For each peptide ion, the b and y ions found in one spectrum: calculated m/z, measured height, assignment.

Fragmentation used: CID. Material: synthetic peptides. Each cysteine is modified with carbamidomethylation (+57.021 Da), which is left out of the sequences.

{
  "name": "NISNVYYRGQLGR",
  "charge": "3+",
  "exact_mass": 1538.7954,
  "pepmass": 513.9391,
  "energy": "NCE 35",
  "mz_array": [228.134,425.238,505.756,506.770,528.278,556.304,613.325,656.841],
  "intensity_array": [110,10,20,70,10,20,80,999],
  "label": ["b2","y7 2+","b8 2+","y8 2+","b5","y9 2+","y10 2+","y11 2+"]
}

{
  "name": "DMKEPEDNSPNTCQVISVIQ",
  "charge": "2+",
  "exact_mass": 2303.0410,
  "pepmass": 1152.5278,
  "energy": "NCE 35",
  "mz_array": [359.229,375.170,446.261,504.212,559.345,601.265,658.413,730.308,786.472,845.335,873.359,929.901,946.503,959.378,973.417,1022.951,1029.494,1046.410,1047.550,1079.493,1095.014,1143.462,1257.505,1258.646,1345.678,1358.553,1459.721,1518.583,1574.748,1646.642,1745.711,1800.843,1858.795,1929.886,1945.827],
  "intensity_array": [10,20,110,140,70,20,30,80,40,110,50,170,50,110,110,719,230,320,170,999,80,20,70,410,120,80,80,60,50,70,150,140,380,50,50],
  "label": ["y3","b3","y4","b4","y5","b5","y6","b6","y7","b7","b15 2+","b16 2+","y8","b8","b17 2+","b18 2+","y18 2+","b9","y9","b19 2+","y19 2+","b10","b11","y11","y12","b12","y13","b13","y14","b14","b15","y16","b16","y17","b17"]
}

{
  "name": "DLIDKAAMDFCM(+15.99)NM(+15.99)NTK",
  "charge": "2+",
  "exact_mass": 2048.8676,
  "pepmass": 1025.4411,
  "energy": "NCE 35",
  "mz_array": [457.229,585.324,623.282,656.361,727.398,770.317,797.330,854.844,858.439,911.386,930.348,952.388,967.928,973.466,1077.416,1120.534,1192.443,1280.565,1323.484,1394.521,1427.600,1465.558],
  "intensity_array": [166,83,83,333,416,250,749,416,500,250,333,250,749,999,916,250,666,83,583,666,83,500],
  "label": ["b4","b5","y5","b6","b7","y6","y13 2+","y14 2+","b8","y15 2+","y7","b16 2+","y16 2+","b9","y8","b10","y9","b11","y10","y11","b12","y12"]
}

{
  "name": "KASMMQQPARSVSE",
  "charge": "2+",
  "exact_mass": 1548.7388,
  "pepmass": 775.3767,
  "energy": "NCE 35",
  "mz_array": [235.092,287.171,418.212,421.193,501.254,549.252,565.284,566.774,577.294,608.800,632.295,648.331,658.334,675.811,677.311,701.850,711.329,745.384,805.370,873.442,902.422,973.459,1001.501,1129.561,1132.542,1263.582,1315.661,1350.614,1421.651],
  "intensity_array": [20,10,40,20,30,90,120,10,110,90,20,50,420,20,100,470,80,999,210,220,20,60,250,50,210,70,40,230,200],
  "label": ["y2","b3","b4","y4","y9 2+","b5","b10 2+","y10 2+","y5","b11 2+","y11 2+","y6","b12 2+","y12 2+","b6","b13 2+","y13 2+","y7","b7","y8","b8","b9","y9","b10","y10","y11","b12","y12","y13"]
}

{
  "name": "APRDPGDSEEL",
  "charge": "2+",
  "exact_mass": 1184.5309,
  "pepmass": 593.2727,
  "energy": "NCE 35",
  "mz_array": [261.145,325.198,390.187,398.683,440.225,463.204,477.219,509.228,527.725,537.278,557.754,709.326,746.320,796.358,861.347,925.401,1054.444],
  "intensity_array": [30,20,10,10,200,100,40,40,999,20,150,120,150,50,20,200,40],
  "label": ["y2","b3","y3","b8 2+","b4","b9 2+","y4","y9 2+","b10 2+","b5","y10 2+","b7","y7","b8","y8","b9","b10"]
}

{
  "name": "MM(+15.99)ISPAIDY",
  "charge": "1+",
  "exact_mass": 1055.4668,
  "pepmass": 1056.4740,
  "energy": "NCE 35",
  "mz_array": [392.167,410.192,479.199,576.252,578.282,647.289,665.314,760.373,778.398,875.400,925.434],
  "intensity_array": [40,30,120,20,999,270,280,949,90,420,30],
  "label": ["b3","y3","b4","b5","y5","b6","y6","b7","y7","b8","y8"]
}

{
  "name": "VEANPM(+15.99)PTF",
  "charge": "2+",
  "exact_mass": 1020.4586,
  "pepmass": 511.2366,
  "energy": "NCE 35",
  "mz_array": [166.086,229.118,267.134,300.155,364.187,414.198,608.275,658.286,722.318,755.339,793.355,856.387],
  "intensity_array": [200,220,50,100,959,779,929,999,100,20,60,480],
  "label": ["y1","b2","y2","b3","y3","b4","y5","b6","y6","b7","y7","b8"]
}

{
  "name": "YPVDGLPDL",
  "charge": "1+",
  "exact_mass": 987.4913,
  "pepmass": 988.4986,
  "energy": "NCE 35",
  "mz_array": [344.182,360.192,457.266,475.219,514.287,532.240,629.314,645.324,728.383,742.377,825.435,857.404],
  "intensity_array": [100,30,40,180,30,50,40,999,20,10,30,290],
  "label": ["y3","b3","y4","b4","y5","b5","y6","b6","y7","b7","y8","b8"]
}

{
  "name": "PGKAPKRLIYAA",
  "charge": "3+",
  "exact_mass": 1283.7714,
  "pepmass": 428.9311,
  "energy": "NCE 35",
  "mz_array": [161.092,283.176,324.155,354.214,368.235,481.319,501.808,550.324,562.851,565.856,579.361,594.367,598.369],
  "intensity_array": [78,47,31,62,16,500,62,265,999,62,16,421,858],
  "label": ["y2","b3","y3","b4","b7 2+","b9 2+","y9 2+","y5","b10 2+","y10 2+","b6","y11 2+","b11 2+"]
}

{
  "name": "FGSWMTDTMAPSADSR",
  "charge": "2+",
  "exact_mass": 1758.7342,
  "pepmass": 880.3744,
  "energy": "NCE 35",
  "mz_array": [262.151,377.178,478.208,535.247,609.249,632.300,703.337,710.297,734.813,778.329,825.324,834.377,926.371,935.425,1050.452,1057.412,1128.449,1151.500,1225.502,1282.540,1383.571,1498.598],
  "intensity_array": [30,20,20,30,40,999,500,20,30,30,90,170,50,170,180,160,380,350,10,130,30,70],
  "label": ["y2","y3","b4","y5","b5","y6","y7","b6","y13 2+","y14 2+","b7","y8","b8","y9","y10","b9","b10","y11","b11","y12","b13","b14"]
}

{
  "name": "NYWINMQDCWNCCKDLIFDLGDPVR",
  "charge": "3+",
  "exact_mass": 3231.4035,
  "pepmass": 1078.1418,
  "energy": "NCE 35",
  "mz_array": [371.240,459.738,464.193,486.267,543.289,577.277,630.335,656.373,691.320,694.383,771.400,774.398,822.360,854.413,911.435,918.468,950.419,987.381,1004.474,1031.552,1044.895,1065.446,1084.490,1101.437,1142.003,1144.636,1157.979,1206.032,1225.476,1231.513,1259.663,1271.553,1289.026,1328.574,1345.568,1374.079,1385.116,1387.758,1411.556,1431.593,1478.156,1525.599,1529.653,1559.688,1685.629],
  "intensity_array": [150,10,240,50,80,90,20,160,40,40,160,60,60,130,170,519,50,70,110,270,40,50,20,80,130,60,170,250,30,50,70,240,30,999,80,90,689,20,40,100,490,20,30,10,10],
  "label": ["y3","y8 2+","b3","y4","y5","b4","y11 2+","y6","b5","y12 2+","y7","y13 2+","b6","y14 2+","y15 2+","y8","b7","b14 2+","y16 2+","y9","b15 2+","b8","y17 2+","b16 2+","y18 2+","y10","b17 2+","y19 2+","b9","b18 2+","y11","y20 2+","b19 2+","y21 2+","b20 2+","b21 2+","y22 2+","y12","b10","b22 2+","y23 2+","b11","b24 2+","y24 2+","b12"]
}

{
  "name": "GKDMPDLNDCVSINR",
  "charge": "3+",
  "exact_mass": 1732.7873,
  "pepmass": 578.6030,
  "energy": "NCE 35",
  "mz_array": [186.124,289.162,294.677,301.151,374.692,379.181,402.246,432.191,436.203,489.278,493.716,529.244,545.769,588.346,603.283,623.266,644.271,651.809,666.782,717.329,723.324,748.377,757.355,774.843,780.345,863.404,871.398,977.447,986.425,1146.455],
  "intensity_array": [20,70,20,10,80,20,130,310,40,999,70,30,40,260,30,370,70,589,80,30,60,110,90,30,30,70,50,10,40,20],
  "label": ["b2","y2","y5 2+","b3","y6 2+","b7 2+","y3","b4","b8 2+","y4","b9 2+","b5","y9 2+","y5","y10 2+","b11 2+","b6","y11 2+","b12 2+","y12 2+","b13 2+","y6","b7","y13 2+","b14 2+","y7","b8","y8","b9","b10"]
}

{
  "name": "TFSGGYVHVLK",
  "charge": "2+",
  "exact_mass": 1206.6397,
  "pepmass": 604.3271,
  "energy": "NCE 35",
  "mz_array": [249.123,260.197,336.155,359.265,408.242,480.269,496.324,553.803,595.393,613.262,712.330,758.456,815.477,849.389,872.499,948.457,959.531,1061.542],
  "intensity_array": [150,40,40,50,10,579,130,80,609,10,20,60,100,60,230,110,999,110],
  "label": ["b2","y2","b3","y3","y7 2+","y9 2+","y4","y10 2+","y5","b6","b7","y6","y7","b8","y8","b9","y9","b10"]
}

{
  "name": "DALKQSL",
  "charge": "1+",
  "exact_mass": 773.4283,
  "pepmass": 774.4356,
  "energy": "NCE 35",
  "mz_array": [300.155,347.193,428.250,475.287,556.309,588.372,643.341,659.409],
  "intensity_array": [180,60,250,330,999,280,490,300],
  "label": ["b3","y3","b4","y4","b5","y5","b6","y6"]
}